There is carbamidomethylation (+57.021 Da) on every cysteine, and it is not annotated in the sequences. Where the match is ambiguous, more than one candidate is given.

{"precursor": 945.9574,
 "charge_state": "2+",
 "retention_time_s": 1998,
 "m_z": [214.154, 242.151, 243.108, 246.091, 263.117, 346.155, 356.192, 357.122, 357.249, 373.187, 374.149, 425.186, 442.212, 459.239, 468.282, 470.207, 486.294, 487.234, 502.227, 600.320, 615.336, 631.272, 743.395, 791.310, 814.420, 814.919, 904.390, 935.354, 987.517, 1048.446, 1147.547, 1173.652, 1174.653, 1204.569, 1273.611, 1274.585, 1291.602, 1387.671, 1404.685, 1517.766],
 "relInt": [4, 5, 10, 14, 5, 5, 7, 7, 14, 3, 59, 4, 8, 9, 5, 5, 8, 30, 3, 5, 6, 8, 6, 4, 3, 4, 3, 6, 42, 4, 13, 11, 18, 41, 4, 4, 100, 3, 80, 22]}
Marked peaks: 357.249 y(3)+ +PLK; 486.294 y(4)+ +E; 615.336 y(5)+ +E; 743.395 y(6)+ +Q; 987.517 y(8)+ +PF; 1147.547 y(9)+ +C; 1204.569 y(10)+ +G; 1291.602 y(11)+ +S; 1404.685 y(12)+ +I; 1517.766 y(13)+ +I; 246.091 b(2)+ +MN; 374.149 b(3)+ +Q; 487.234 b(4)+ +I; 600.320 b(5)+ +I; 468.282 y(4)-H2O+; 1274.585 y(11)-NH3+; 814.420 y(14)-H2O++; 357.122 b(3)-NH3+; 470.207 b(4)-NH3+; 346.155 a(3)+; 459.239 a(4)+; 214.154 int QI-CO; 242.151 int QI; 243.108 int NQ; 356.192 int NQI; 373.187 int PFQ; 502.227 int PFQE; 631.272 int PFQEE; 814.919 y(14)-H2O++ iso1
Peptide call: MNQIISGCPFQEEPLK
Probability correct: 99%
Alternatives: nothing close
Calculated mass: 1889.9016 Da
Explained intensity: 88%
Backbone bonds with an ion: 11 of 15
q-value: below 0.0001
From protein: SCP-2 sterol transfer family protein (FEAC_06180, A0A0D8FW49)
Position in protein: 46-61
Organism: Ferrimicrobium acidiphilum

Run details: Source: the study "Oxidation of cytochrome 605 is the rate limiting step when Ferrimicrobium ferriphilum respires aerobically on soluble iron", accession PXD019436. Sample origin: Ferrimicrobium acidiphilum DSM 19497. Sample details: strain: DSM 19497; material: cells. Proteolysis: trypsin. Instrument: Orbitrap Fusion, HCD.